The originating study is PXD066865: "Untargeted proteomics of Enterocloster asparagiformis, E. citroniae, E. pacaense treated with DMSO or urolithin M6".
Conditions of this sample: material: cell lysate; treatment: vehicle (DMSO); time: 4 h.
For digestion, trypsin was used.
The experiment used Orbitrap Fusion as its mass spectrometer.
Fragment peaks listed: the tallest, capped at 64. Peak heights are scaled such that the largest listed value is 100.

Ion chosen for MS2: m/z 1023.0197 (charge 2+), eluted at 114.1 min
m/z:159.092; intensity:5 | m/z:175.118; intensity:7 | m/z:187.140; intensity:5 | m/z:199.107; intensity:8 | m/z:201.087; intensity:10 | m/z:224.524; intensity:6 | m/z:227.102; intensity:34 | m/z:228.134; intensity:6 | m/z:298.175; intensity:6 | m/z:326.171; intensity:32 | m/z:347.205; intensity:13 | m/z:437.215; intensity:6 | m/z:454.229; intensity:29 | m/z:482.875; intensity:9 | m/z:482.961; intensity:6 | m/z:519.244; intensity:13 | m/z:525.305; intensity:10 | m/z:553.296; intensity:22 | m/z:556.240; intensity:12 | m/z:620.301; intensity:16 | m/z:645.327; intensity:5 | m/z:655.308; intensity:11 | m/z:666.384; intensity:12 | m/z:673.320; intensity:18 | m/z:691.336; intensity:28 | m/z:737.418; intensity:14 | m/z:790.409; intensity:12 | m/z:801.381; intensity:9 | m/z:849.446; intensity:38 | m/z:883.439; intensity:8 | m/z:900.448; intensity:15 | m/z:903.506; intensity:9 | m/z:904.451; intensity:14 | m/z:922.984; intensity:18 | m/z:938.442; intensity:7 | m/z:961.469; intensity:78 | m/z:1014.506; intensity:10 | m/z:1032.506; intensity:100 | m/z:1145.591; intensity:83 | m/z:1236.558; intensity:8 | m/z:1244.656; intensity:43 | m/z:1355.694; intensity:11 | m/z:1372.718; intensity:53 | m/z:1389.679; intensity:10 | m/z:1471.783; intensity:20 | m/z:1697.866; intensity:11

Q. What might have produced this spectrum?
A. EAFPEVQVIAGNVATGDATR (prob. 0.99)

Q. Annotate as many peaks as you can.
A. [(175.118, "y1+"), (199.107, "PE-CO internal"), (201.087, "b2+"), (227.102, "PE internal"), (228.134, "VQ internal"), (326.171, "PEV internal"), (347.205, "y3+"), (454.229, "PEVQ internal"), (519.244, "y5+"), (553.296, "PEVQV internal"), (556.240, "b5-H2O+"), (620.301, "y6+"), (645.327, "a6+"), (655.308, "b6-H2O+"), (666.384, "PEVQVI internal"), (673.320, "b6+"), (691.336, "y7+"), (790.409, "y8+"), (801.381, "b7+"), (849.446, "y17++"), (900.448, "b8+"), (904.451, "y9+"), (922.984, "y18++"), (961.469, "y10+"), (1014.506, "parent-NH3++"), (1032.506, "y11+"), (1145.591, "y12+"), (1244.656, "y13+"), (1355.694, "y14-NH3+"), (1372.718, "y14+"), (1471.783, "y15+"), (1697.866, "y17+")]

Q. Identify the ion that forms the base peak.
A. m/z 1032.506 is labelled y11+, which refers to the last 11 residues (AGNVATGDATR), charge 1+.

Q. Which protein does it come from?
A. Inosine-5'-monophosphate dehydrogenase (guaB, C0CXN8, [Clostridium] asparagiforme), residues 264 to 283.

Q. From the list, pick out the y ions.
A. y1, y3, y5, y6, y7, y8, y9, y10, y11, y12, y13, y14, y15, y17 and y18.